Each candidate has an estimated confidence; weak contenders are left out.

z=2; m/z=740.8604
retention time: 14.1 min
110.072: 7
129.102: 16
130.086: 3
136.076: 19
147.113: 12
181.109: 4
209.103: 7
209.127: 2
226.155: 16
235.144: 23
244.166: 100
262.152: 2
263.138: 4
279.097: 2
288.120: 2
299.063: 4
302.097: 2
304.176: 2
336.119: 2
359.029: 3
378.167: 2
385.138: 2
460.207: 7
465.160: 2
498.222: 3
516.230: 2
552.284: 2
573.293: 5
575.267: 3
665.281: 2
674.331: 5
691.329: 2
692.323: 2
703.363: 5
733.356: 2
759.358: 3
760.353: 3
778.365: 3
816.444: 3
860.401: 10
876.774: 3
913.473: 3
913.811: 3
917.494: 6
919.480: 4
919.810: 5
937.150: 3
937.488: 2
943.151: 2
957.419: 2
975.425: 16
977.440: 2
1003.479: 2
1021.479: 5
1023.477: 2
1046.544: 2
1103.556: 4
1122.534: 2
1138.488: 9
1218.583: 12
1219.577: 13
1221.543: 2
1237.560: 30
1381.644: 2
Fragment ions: 147.11 -> y1; 244.17 -> y2; 575.27 -> y5; 703.36 -> y6; 816.44 -> y7; 917.49 -> y8; 1046.54 -> y9; 1103.56 -> y10; 552.28 -> y10++; 1218.58 -> y11; 1381.64 -> y12; 691.33 -> y12++; 263.14 -> b2; 378.17 -> b3; 665.28 -> b6; 778.37 -> b7; 1021.48 -> b9; 1122.53 -> b10; 1237.56 -> b11; 129.10 -> y1-H2O; 130.09 -> y1-NH3; 226.16 -> y2-H2O; 760.35 -> b7-H2O; 1003.48 -> b9-H2O; 235.14 -> a2; 279.10 -> internal YD; 288.12 -> internal GET; 302.10 -> internal DGE; 336.12 -> internal YDG; 460.21 -> internal KDTD; 465.16 -> internal YDGE; 136.08 -> Imm-Y; 1219.58 -> y11 M+1
Peptide: VYDGETLKDTDPK, probability 0.99
Formula: C64H101N15O25
Precursor error: -2.1 ppm
Matched intensity: 72%
Backbone bonds with an ion: 12 of 12
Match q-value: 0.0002
Organism: Vibrio cholerae
Residues the ladder does not order: none

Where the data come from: Material from Vibrio cholerae O1 biovar El Tor str. N16961 was analysed. Recorded for this sample: strain: N16961; material: membrane fraction; fraction: gel band 10. Enzyme used for proteolysis: trypsin. Which instrument? Orbitrap Fusion Lumos.